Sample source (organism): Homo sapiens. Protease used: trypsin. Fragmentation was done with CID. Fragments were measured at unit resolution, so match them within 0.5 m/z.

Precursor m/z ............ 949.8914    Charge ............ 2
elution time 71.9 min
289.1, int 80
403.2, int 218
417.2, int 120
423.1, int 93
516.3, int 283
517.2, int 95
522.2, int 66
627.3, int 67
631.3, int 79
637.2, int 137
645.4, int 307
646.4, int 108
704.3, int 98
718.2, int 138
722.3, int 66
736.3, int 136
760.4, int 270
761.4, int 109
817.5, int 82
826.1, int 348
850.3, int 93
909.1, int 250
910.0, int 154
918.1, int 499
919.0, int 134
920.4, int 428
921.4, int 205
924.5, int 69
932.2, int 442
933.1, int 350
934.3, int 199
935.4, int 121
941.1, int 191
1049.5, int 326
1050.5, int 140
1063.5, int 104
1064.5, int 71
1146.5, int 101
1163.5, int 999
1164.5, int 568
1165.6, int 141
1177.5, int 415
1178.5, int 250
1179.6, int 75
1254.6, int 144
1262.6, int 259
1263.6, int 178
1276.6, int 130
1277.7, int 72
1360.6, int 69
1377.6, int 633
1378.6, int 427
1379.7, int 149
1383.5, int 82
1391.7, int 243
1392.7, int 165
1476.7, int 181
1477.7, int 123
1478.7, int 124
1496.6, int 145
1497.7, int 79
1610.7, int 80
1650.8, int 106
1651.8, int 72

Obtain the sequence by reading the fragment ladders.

From precursor m/z 949.8914 and charge 2+, the neutral mass comes to 1897.768 Da.

y-ion ladder, read starting at the C-terminus, from H2O plus a proton (19.018):
y2 289.1: +270.1 = possibly N + R (order not shown)
y3 403.2: +114.1 = N
y4 516.3: +113.1 = L/I
y5 645.4: +129.1 = E
y6 760.4: +115.0 = D
y7 920.4: +160.0 = C(+57.02)
y8 1049.5: +129.1 = E
y9 1163.5: +114.0 = N
y10 1262.6: +99.1 = V
y11 1377.6: +115.0 = D
y12 1476.7: +99.1 = V
y ion 1650.8: +174.1 = perhaps S + S
Delta (MH+ - last y): 248.0 = possibly F + T, or M(+15.99) + T (order not shown)

b-ion series, N-terminus onward, starting at 1.007 (a proton):
b ion 423.1: +422.1 = a gap, not read here
b ion 522.2: +99.1 = V
b ion 637.2: +115.0 = D
b ion 736.3: +99.1 = V
b ion 850.3: +114.0 = N
b ion 1254.6: +404.3 = a gap, not read here
b ion 1383.5: +128.9 = E
b ion 1496.6: +113.1 = L/I
b ion 1610.7: +114.1 = N
Last b ion to whole peptide (MH+, less water): 270.1 = possibly N + R (order not shown)

So far the sequence reads (248.0 Da)(174.1 Da)VDVNEC[Carbamidomethyl]DELN(270.1 Da), with masses in place of the unread parts. I and L are not distinguished.

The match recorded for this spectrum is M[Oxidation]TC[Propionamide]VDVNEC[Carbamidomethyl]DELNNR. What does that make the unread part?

248.0: M[Oxidation]T, 248.083 by calculation
174.1: C[Propionamide], 174.046 by calculation
270.1: NR, 270.144 by calculation
Total: 1897.760 Da calculated, 1897.768 Da from the precursor.

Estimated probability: 0.90
Annotation: y9 (1163.5) | y11 (1377.6) | y9 M+1 (1164.5) | y7 (920.4) | y11 M+1 (1378.6) | y13++ (826.1) | y8 (1049.5) | y5 (645.4) | y4 (516.3) | y6 (760.4) | y10 (1262.6) | y3 (403.2) | y7 M+1 (921.4) | parent-H2O++ (941.1) | y12 (1476.7) | y10 M+1 (1263.6) | b12 (1496.6) | b10 (1254.6) | y8 M+1 (1050.5) | b6-H2O (718.2) | b5 (637.2) | b6 (736.3) | b12-H2O (1478.7) | y12 M+1 (1477.7) | y6 M+1 (761.4) | y5 M+1 (646.4) | y13 (1650.8) | y9-NH3 (1146.5) | y4 M+1 (517.2) | b7 (850.3) | b3 (423.1) | b11 (1383.5) | y2 (289.1) | b13 (1610.7) | b12 M+1 (1497.7) | y13 M+1 (1651.8) | y11-NH3 (1360.6) | y5-H2O (627.3) | b4 (522.2)